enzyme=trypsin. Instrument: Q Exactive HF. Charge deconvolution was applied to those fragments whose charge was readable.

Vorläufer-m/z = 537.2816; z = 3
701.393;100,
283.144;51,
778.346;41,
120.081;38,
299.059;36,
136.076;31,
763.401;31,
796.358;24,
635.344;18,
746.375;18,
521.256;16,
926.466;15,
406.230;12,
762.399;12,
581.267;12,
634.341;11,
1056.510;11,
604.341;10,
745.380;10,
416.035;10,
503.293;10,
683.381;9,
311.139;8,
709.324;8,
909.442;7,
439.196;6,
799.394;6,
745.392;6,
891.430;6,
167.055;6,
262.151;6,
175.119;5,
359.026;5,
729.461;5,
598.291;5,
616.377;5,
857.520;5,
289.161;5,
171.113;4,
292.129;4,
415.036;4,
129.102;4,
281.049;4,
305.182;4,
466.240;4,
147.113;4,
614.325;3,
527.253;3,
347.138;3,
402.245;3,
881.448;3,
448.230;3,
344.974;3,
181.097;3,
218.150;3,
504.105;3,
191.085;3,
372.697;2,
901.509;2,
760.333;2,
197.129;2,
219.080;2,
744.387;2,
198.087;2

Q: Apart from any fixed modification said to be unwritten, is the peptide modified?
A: No modifications to list.

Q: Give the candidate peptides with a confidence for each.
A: HGLGTDQSLPTTIGGR
Confidence: secure, 99%
Not ruled out: -

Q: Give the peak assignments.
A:
mz,ion
701.393,y7
778.346,b8-H2O
796.358,b8
581.267,b6
604.341,y6
503.293,y5
683.381,y7-H2O
709.324,b7
909.442,b9
891.430,b9-H2O
175.119,y1
289.161,y3
466.240,b5
614.325,y12-H2O 2+
402.245,y4
881.448,a9
448.230,b5-H2O
901.509,y9